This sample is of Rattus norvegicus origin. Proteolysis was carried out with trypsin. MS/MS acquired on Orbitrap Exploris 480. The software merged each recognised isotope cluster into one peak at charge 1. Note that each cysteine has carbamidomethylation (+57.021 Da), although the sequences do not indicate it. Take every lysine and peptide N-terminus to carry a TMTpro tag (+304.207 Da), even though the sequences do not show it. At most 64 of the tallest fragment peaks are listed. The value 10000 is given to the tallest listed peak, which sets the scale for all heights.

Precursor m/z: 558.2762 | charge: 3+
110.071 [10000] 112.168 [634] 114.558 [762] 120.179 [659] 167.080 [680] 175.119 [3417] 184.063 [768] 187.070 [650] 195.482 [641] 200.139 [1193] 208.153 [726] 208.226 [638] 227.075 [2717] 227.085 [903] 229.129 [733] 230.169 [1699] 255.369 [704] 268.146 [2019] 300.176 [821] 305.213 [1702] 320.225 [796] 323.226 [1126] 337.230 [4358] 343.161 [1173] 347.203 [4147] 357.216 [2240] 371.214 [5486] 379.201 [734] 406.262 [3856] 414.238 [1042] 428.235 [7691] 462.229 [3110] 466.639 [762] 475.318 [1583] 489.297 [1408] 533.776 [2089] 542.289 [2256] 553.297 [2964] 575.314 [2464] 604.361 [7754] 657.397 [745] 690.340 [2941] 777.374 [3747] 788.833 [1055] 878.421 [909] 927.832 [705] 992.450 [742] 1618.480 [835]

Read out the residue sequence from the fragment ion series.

Precursor at m/z 558.2762 and 3+, hence neutral mass 1671.807 Da.

y series, read from the C-terminus, starting from water plus a proton (19.018):
y1 175.119: +156.101 = R
y3 347.203: +172.084 = possibly A + T
y4 462.229: +115.026 = D
y5 575.314: +113.085 = L/I
y6 690.340: +115.026 = D
y7 777.374: +87.034 = S
y8 878.421: +101.047 = T
Last y ion to MH+: 794.39 = a stretch that the mass alone does not identify

b-ion series, N-terminus onward, starting at 1.007 (a proton):
b1 406.262: +405.255 = T with the terminal +304.21
b2 553.297: +147.035 = M(+15.99)

Between the cleavages of b 553.297 and y 878.421, by the precursor mass: 242.10 = possibly N + Q

So far the sequence reads TM[+15.9949][gap 242.10]TSDLD[gap 172.084]R, with masses in place of the unread parts. I and L are not distinguished.

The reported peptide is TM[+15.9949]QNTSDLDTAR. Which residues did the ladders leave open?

242.10 = QN (calculated 242.102)
172.084 = TA (calculated 172.085)
The peptide's calculated mass is 1671.806 Da.

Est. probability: 0.99
Ions assigned:
* 175.12 = y1
* 347.20 = y3
* 462.23 = y4
* 575.31 = y5
* 690.34 = y6
* 777.37 = y7
* 878.42 = y8
* 406.26 = b1
* 553.30 = b2
* 229.13 = y2-NH3
* 489.30 = b2-CH4SO
* 305.21 = tag ion